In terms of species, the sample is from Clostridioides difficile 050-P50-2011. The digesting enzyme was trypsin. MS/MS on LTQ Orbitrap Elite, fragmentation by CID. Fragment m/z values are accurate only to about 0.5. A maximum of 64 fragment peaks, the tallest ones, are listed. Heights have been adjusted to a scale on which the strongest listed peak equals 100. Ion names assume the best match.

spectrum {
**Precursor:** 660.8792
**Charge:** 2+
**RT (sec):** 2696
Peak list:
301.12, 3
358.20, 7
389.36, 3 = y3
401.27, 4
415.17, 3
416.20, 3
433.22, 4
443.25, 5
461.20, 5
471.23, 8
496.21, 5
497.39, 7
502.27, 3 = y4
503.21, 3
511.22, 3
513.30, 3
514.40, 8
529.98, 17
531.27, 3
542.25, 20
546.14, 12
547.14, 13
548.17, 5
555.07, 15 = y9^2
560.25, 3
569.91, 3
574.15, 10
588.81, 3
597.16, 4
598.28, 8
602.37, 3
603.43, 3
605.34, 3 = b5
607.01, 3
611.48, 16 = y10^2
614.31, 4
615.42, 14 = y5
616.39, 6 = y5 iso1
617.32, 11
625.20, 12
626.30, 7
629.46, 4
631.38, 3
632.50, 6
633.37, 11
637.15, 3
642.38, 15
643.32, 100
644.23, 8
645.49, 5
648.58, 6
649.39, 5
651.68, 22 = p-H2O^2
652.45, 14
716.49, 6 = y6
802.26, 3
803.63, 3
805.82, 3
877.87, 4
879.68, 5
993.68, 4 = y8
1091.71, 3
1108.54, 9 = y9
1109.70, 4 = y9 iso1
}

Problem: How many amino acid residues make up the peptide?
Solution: 11 residues long.

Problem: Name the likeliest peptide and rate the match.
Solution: VLDNYTLLNKK, 0.99

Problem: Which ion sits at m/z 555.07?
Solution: Peak at m/z 555.07, assigned y9^2: the last 9 residues (DNYTLLNKK), charge 2+.

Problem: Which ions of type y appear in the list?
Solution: y3, y4, y5, y6, y8, y9 and y10.

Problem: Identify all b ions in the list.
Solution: b5.

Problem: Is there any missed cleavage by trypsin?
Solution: Missed cleavages: 1; C-terminal to K10.